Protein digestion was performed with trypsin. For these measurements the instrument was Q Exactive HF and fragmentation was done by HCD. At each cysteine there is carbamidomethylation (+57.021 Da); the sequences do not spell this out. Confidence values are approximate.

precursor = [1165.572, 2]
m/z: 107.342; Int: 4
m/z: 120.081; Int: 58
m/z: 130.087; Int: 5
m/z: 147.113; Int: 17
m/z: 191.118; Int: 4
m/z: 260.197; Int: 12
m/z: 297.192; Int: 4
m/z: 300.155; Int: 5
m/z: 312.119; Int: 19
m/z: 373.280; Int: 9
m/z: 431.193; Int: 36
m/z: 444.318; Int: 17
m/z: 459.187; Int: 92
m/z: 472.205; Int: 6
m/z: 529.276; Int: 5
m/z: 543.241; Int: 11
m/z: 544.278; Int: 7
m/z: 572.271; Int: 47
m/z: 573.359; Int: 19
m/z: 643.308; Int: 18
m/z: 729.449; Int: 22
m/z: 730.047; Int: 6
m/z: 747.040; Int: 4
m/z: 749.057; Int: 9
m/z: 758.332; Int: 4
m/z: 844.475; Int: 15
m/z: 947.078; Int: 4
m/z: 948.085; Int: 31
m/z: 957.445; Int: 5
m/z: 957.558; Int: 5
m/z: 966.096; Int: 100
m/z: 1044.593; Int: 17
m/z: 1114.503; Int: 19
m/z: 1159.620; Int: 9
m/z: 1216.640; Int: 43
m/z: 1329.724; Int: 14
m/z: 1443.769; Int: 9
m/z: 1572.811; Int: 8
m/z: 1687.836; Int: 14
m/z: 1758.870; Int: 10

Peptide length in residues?
22 residues in total.

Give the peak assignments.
[(147.11, "y1"), (260.20, "y2"), (373.28, "y3"), (444.32, "y4"), (573.36, "y5"), (729.45, "y7"), (844.48, "y8"), (957.56, "y9"), (1044.59, "y10"), (1159.62, "y11"), (1216.64, "y12"), (1329.72, "y13"), (1443.77, "y14"), (1572.81, "y15"), (1687.84, "y16"), (1758.87, "y17"), (312.12, "b3"), (459.19, "b4"), (572.27, "b5"), (643.31, "b6"), (758.33, "b7"), (1114.50, "b10"), (130.09, "y1-NH3"), (431.19, "a4"), (544.28, "a5"), (300.16, "internal-LAD"), (472.21, "internal-DENL"), (120.08, "F immonium")]

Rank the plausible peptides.
- [-17.0265]-QEAFLADENLGDSLDGVEALIK | firm, 99%

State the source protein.
Spectrin alpha chain, non-erythrocytic 1-like (LOC116308157, A0A6P8J9G7, Actinia tenebrosa), residues 489 to 510.

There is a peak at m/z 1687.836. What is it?
Ion y16 is the peak at m/z 1687.836: the last 16 residues (DENLGDSLDGVEALIK), charge 1+.

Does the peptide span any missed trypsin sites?
Missed cleavages: none.